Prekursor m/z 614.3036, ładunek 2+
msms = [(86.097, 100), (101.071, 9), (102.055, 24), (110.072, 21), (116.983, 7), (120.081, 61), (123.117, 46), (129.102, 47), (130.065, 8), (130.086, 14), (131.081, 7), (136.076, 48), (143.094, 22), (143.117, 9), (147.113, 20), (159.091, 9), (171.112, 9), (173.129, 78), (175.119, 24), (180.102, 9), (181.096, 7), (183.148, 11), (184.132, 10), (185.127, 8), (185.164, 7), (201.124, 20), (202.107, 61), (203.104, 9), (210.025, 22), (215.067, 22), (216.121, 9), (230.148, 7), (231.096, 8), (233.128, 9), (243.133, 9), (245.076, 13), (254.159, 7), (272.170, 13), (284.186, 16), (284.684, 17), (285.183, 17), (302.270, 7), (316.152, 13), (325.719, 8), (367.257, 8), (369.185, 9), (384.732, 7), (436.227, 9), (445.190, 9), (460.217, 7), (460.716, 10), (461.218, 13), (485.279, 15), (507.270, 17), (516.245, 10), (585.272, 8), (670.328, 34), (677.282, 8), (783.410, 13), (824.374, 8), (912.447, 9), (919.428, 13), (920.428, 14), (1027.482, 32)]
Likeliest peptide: SIDELYAFGGR
Match probability: 0.99
Explained intensity: 44%
Backbone bonds with an ion: 7 of 10
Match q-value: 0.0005
Protein: Alkaline phosphatase (Esi_0016_0048, D7FLI4)
Protein's organism: Ectocarpus siliculosus
Measured neutral mass: 1226.593 Da
Peptide ends: one end was not made by the enzyme
What each peak is: 86.10 imm(L/I) | 102.06 imm(E) | 120.08 imm(F) | 136.08 imm(Y) | 173.13 a2 | 175.12 y1 | 201.12 b2 | 243.13 EL internal | 245.08 DE internal | 316.15 b3 | 436.23 y4 | 445.19 b4 | 507.27 y5 | 670.33 y6 | 783.41 y7 | 912.45 y8 | 1027.48 y9

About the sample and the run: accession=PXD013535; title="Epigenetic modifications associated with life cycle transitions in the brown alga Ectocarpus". The origin of the sample is Ectocarpus siliculosus. Sample details: strain: Ec32; material: histones from isolated nuclei; extract: acid-extracted histones, SDS-PAGE gel band, protease digest. Enzyme used for proteolysis: trypsin. Instrument = Q Exactive HF-X; fragmentation = HCD.